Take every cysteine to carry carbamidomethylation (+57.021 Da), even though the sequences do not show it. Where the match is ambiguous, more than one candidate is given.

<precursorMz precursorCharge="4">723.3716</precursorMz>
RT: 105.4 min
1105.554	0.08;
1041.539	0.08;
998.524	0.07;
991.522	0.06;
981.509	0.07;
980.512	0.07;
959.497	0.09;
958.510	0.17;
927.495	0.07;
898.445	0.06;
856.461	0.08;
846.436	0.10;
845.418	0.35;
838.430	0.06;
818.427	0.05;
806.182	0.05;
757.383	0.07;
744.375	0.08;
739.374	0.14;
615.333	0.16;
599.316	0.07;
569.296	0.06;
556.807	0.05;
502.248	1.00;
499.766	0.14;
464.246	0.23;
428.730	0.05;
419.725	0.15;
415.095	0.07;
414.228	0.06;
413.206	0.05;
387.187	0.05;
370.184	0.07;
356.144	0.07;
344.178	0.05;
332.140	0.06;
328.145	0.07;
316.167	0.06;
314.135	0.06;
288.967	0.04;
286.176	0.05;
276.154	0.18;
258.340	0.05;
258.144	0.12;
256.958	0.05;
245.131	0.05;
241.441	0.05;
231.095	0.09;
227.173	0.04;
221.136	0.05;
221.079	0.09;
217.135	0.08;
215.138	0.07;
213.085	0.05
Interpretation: TALQNAASVAALMLTTEVM(ox)ITEIPEEK 0.75; TALQNAASVAALM(ox)LTTEVMITEIPEEK 0.25
The fragments leave the site open.
Protein: Chaperonin GroEL (groEL, A0A0K2G9S5)
Position in protein: 501-527
Fragment assignments for the leading candidate: y(4) (502.248) | y(7) (845.418) | y(2) (276.154) | y(8) (958.510) | y(5) (615.333) | b(8)-H2O (739.374) | y(2)-H2O (258.144) | internal-TE (231.095) | y(6) (744.375) | y(9) (1105.554) | b(9) (856.461) | internal-LM-CO (217.135) | y(9)-CH4SO (1041.539) | b(11)-NH3 (981.509) | b(11) (998.524) | b(6) (599.316) | internal-LT (215.138) | b(11)-H2O (980.512) | internal-PEE (356.144) | b(10) (927.495) | b(8) (757.383) | internal-ALM (316.167) | b(9)-H2O (838.430) | b(4) (414.228) | internal-TE-H2O (213.085) | internal-LM (245.131) | y(3)-H2O (387.187) | b(3) (286.176)

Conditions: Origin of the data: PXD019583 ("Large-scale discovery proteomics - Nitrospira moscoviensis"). The sample analysed here came from Nitrospira moscoviensis. Conditions of this sample: run type: fraction series; strain: M-1; genome: NZ_CP011801.1; material: cells; medium: NOB mineral salts medium with nitrite; setting: membrane bioreactor, steady state; extract: soluble protein fraction, high pH reversed-phase fractionated; fraction: high pH fraction 8. Digestion protease: trypsin. Mass spectrometer: Q Exactive.